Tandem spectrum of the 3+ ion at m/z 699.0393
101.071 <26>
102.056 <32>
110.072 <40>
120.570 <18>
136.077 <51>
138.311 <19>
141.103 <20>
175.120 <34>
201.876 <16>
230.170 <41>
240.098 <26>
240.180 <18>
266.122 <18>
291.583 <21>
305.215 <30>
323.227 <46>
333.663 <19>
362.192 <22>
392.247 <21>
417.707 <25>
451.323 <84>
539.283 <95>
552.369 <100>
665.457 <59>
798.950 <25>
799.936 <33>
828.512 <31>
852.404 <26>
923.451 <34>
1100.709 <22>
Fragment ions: 451.323 (y1+), 552.369 (y2+), 665.457 (y3+), 828.512 (y4+), 392.247 (b1+), 539.283 (b2+), 852.404 (b5+), 923.451 (b6+), 101.071 (immonium Q), 102.056 (immonium E), 136.077 (immonium Y), 305.215 (cleaved tag)
Leading candidate: [TMTpro]-SM[Oxidation]PSEASEQYLTK[TMTpro]
Certainty: firm, 99%
Modified residues: a TMTpro tag on the N-terminus, oxidation on M2 and a TMTpro tag on K13
Formula: C78[13C]14H149N17[15N]4O31S
Share of listed intensity explained: 56%
Protein's organism: Mus musculus
Measured neutral mass: 2094.096 Da
Residues the ladder does not order: P3-E5, S7-Q9

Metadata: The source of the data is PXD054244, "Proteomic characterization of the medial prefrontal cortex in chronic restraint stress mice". The biological material was derived from Mus musculus. Protein digestion was performed with trypsin. Instrument for these spectra: Orbitrap Fusion Lumos.